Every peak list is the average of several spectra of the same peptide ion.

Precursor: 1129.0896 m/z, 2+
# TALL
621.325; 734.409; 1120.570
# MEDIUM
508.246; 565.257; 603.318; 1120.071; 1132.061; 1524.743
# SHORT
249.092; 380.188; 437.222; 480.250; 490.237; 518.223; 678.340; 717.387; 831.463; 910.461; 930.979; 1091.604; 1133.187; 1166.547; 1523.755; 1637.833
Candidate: EHLQLLPLFC[+57.0215]QSLLEMGTK
Assignment confidence: 90%
Other possibilities: none close
Mods: carbamidomethylation on C10
Molecular formula: C101H165N25O29S2
Backbone bonds with an ion: 8 of 18
Ion assignments:
mz,ion
249.092,b2-H2O
380.188,b3
480.250,a4
490.237,b4-H2O
508.246,b4
565.257,y5
603.318,b5-H2O
621.325,b5
678.340,y6
717.387,b6-NH3
734.409,b6
831.463,b7
930.979,y16-NH3^2+
1091.604,b9
1120.071,prec-H2O^2+
1120.570,prec-NH3^2+
1166.547,y10
1523.755,y13
1524.743,y13 M+1

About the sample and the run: In terms of species, the sample is from Zea mays. Note that fragmentation was by CID.